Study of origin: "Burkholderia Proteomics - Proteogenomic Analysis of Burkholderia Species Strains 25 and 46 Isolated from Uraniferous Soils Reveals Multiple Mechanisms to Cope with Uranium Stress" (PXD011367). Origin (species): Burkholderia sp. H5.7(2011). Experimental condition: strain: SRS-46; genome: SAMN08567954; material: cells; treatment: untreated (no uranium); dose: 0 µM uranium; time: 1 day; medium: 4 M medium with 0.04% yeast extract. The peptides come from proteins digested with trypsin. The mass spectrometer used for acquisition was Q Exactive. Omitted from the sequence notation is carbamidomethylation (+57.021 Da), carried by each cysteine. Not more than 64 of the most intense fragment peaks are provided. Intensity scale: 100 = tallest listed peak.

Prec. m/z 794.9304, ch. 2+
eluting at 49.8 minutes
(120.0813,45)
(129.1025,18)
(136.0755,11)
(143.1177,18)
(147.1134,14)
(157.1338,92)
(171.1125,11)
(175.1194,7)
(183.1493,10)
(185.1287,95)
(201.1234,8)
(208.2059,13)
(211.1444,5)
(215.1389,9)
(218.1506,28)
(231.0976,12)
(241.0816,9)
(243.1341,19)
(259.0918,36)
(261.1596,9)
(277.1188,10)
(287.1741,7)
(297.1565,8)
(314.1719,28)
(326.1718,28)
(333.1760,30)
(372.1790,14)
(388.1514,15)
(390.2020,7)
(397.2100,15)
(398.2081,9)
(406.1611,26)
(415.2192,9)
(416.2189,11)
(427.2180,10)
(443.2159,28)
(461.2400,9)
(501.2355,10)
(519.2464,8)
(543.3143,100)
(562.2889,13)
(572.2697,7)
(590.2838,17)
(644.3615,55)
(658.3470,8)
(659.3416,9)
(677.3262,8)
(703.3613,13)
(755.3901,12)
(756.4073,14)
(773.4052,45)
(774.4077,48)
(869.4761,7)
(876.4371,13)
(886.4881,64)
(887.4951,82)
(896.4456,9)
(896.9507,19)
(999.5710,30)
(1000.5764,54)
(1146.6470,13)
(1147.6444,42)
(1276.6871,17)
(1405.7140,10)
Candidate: ALEEFLLETPIDAK
Confidence: toss-up
Alternatives: ALEEFLLETPLDAK (toss-up)
Fragment annotation for the leading candidate:
(120.0813,45) = Imm-F
(129.1025,18) = y1-H2O
(136.0755,11) = n/a
(143.1177,18) = n/a
(147.1134,14) = y1
(157.1338,92) = a2
(171.1125,11) = n/a
(175.1194,7) = n/a
(183.1493,10) = int(PI-CO)
(185.1287,95) = b2
(201.1234,8) = y2-NH3
(208.2059,13) = n/a
(211.1444,5) = int(PI)
(215.1389,9) = int(LE-CO)
(218.1506,28) = y2
(231.0976,12) = int(ET)
(241.0816,9) = int(EE-H2O)
(243.1341,19) = int(LE)
(259.0918,36) = int(EE)
(261.1596,9) = int(FL)
(277.1188,10) = int(EF)
(287.1741,7) = n/a
(297.1565,8) = n/a
(314.1719,28) = b3
(326.1718,28) = int(PID)
(333.1760,30) = y3
(372.1790,14) = int(LEE)
(388.1514,15) = int(EEF-H2O)
(390.2020,7) = int(EFL)
(397.2100,15) = int(PIDA)
(398.2081,9) = n/a
(406.1611,26) = int(EEF)
(415.2192,9) = a4
(416.2189,11) = n/a
(427.2180,10) = int(TPID)
(443.2159,28) = b4
(461.2400,9) = n/a
(501.2355,10) = n/a
(519.2464,8) = int(LEEF)
(543.3143,100) = y5
(562.2889,13) = a5
(572.2697,7) = b5-H2O
(590.2838,17) = b5
(644.3615,55) = y6
(658.3470,8) = n/a
(659.3416,9) = n/a
(677.3262,8) = n/a
(703.3613,13) = b6
(755.3901,12) = y7-H2O
(756.4073,14) = n/a
(773.4052,45) = y7
(774.4077,48) = n/a
(869.4761,7) = n/a
(876.4371,13) = n/a
(886.4881,64) = y8
(887.4951,82) = n/a
(896.4456,9) = n/a
(896.9507,19) = n/a
(999.5710,30) = y9
(1000.5764,54) = n/a
(1146.6470,13) = y10
(1147.6444,42) = n/a
(1276.6871,17) = n/a
(1405.7140,10) = n/a